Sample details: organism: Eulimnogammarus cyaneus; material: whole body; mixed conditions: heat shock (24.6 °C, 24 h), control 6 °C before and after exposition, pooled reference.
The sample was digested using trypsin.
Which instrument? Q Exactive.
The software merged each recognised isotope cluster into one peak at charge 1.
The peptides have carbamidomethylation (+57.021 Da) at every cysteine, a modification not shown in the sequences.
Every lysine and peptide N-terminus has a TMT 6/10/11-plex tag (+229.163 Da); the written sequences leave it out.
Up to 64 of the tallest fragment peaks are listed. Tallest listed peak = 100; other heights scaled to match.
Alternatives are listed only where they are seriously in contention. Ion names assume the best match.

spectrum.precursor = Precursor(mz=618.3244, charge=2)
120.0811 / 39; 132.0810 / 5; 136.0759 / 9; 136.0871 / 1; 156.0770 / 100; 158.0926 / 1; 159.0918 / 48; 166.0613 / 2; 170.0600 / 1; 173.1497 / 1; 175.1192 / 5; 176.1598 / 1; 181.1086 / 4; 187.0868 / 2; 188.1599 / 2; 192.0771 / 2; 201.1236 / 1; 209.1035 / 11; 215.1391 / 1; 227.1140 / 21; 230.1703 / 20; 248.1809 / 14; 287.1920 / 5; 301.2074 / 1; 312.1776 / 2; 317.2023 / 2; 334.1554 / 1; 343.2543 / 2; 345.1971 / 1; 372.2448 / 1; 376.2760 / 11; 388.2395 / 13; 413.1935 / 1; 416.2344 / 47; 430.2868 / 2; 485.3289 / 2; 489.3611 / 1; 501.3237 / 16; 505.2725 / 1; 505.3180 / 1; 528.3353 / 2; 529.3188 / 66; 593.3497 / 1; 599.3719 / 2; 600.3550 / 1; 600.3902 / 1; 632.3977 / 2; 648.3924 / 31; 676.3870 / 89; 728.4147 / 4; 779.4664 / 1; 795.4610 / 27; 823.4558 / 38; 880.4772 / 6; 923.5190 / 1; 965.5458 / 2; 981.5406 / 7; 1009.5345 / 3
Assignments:
120.0811 → imm. F
156.0770 → y1+
159.0918 → imm. W
209.1035 → y2-H2O+
227.1140 → y2+
230.1703 → intact tag
287.1920 → b1+
334.1554 → internal FW
388.2395 → a2+
413.1935 → y3+
416.2344 → b2+
501.3237 → a3+
529.3188 → b3+
648.3924 → a4+
676.3870 → b4+
795.4610 → a5+
823.4558 → b5+
981.5406 → a6+
1009.5345 → b6+
Proposed sequence: GELFFWAH
Assignment confidence: secure
Modifications: only the fixed ones
Calculated monoisotopic mass: 1234.6338 Da
Share of listed intensity explained: 85%
Bonds covered: 7 of 7
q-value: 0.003
Measured neutral mass: 1234.634 Da
Peptide ends: one end was not made by the enzyme
Order taken from the database: none